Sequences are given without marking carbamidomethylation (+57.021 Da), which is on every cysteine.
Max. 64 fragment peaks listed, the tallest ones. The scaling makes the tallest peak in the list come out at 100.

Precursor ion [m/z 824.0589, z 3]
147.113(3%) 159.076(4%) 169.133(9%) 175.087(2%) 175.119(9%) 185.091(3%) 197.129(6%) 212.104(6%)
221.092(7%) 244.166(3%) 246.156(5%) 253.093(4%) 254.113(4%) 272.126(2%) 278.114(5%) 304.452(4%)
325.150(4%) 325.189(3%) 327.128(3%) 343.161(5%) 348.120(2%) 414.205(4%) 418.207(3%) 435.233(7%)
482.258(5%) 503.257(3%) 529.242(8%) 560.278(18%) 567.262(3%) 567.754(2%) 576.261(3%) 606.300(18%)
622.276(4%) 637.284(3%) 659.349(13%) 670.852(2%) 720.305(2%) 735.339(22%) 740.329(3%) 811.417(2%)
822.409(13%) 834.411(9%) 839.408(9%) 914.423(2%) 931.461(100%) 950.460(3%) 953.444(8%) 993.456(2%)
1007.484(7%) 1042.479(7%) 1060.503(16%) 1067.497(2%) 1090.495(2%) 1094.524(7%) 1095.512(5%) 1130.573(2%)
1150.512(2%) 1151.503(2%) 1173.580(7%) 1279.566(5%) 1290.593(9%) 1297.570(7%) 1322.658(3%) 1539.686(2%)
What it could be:
1) LYHDPNVNGGTELEPVEGNPYR (prob. 99%)
Molecular formula: C108H160N30O37; Mass error: -0.5 ppm; Intensity explained: 63%; Backbone bonds with an ion: 13 of 21; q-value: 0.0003; From protein: Nuclear pore complex protein Nup107 (NUP107, P57740); Organism: Homo sapiens; Residues whose order the peaks leave open: L1-D4, P5-N6, T11-E12, G18-N19, P20-Y21
What each peak is:
y_8	931.46
y_6	735.34
y_5	606.30
y_9	1060.50
y_7	834.41
b_7	839.41
y_1	175.12
internal PV-28	169.13
b_4	529.24
b_8	953.44
b_12	1297.57
y_9-18	1042.48
y_3	435.23
y_10	1173.58
internal PV	197.13
internal PN	212.10
b_12-18	1279.57
internal HD	253.09
internal GT	159.08
y_3-17	418.21
internal DPN	327.13
b_6	740.33
b_11-17^2	576.26
b_10	1067.50
b_9-17	993.46
b_14	1539.69
y_8-17	914.42
b_11-17	1151.50
b_11-18	1150.51

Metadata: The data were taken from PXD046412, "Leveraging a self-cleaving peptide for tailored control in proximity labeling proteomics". The sample originates from Homo sapiens. Cleavage enzyme: trypsin. These spectra were measured on Q Exactive HF. Multiply charged fragments may be listed at their singly charged m/z, since the data were charge-deconvoluted.